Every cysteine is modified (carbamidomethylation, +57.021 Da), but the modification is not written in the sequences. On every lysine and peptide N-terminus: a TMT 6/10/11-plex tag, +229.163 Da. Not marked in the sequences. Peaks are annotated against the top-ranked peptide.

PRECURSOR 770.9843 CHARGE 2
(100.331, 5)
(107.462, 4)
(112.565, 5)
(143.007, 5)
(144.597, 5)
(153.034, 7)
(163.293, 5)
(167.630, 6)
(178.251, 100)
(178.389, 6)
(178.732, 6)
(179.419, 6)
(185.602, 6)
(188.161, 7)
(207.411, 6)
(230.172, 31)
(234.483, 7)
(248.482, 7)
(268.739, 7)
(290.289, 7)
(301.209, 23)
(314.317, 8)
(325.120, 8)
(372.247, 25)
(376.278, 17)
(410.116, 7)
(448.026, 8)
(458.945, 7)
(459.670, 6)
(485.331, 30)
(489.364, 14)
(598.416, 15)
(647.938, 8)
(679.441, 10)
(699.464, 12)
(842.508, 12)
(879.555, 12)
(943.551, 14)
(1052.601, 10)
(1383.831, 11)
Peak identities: 376.278 [y1] | 489.364 [y2] | 679.441 [y3] | 842.508 [y4] | 943.551 [y5] | 301.209 [b1] | 372.247 [b2] | 485.331 [b3] | 598.416 [b4] | 699.464 [b5] | 1052.601 [b7] | 230.172 [whole tag]
Call: AALLTYW[Trp->Kynurenin]LK - fairly high
Modified residues: oxidation to kynurenine on W7
Chemical formula: C69[13C]8H123N13[15N]2O17
Cleavages seen: 8 of 8
Protein match: DEAD/DEAH box helicase domain protein (Dhaf_1595, B8FPB9)
Taxon: Desulfitobacterium hafniense
Precursor neutral mass: 1539.954 Da
Order taken from the database: none

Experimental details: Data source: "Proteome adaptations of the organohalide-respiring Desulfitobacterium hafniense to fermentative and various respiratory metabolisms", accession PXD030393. The biological source of the sample is Desulfitobacterium hafniense DCB-2. Sample conditions: strain: DCB-2; material: cells; extract: OFF-Gel peptide fraction; fraction: 12. The protease used was trypsin. Tandem mass spectra were obtained on Orbitrap Fusion Lumos by means of HCD fragmentation.